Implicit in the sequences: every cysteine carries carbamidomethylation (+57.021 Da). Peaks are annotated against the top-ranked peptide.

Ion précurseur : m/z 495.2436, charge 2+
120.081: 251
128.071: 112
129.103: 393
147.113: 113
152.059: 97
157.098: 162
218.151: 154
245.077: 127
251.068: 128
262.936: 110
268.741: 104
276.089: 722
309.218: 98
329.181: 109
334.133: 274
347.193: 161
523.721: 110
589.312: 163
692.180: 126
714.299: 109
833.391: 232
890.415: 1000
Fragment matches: a2 at 129.103; y1 at 147.113; b2 at 157.098; y2 at 218.151; int. DE at 245.077; y3-H2O at 329.181; y3 at 347.193; y7 at 833.391; y8 at 890.415
Best candidate: VGDEEIEAK, 99%
PTMs: none
Elemental formula: C41H68N10O18
Theoretical neutral mass: 988.4713 Da
Precursor mass error: +1.4 ppm
Share of listed intensity explained: 50%
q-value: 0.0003
Taxon: Aspergillus oryzae
Observed mass: 988.473 Da
Order not fixed by the main ion series: D3-I6

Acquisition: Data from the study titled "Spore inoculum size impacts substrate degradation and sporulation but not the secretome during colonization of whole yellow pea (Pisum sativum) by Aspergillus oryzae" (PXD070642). The study covers Lathyrus oleraceus and Aspergillus oryzae RIB40. The sample was digested using trypsin. MS instrument: Orbitrap Exploris 480.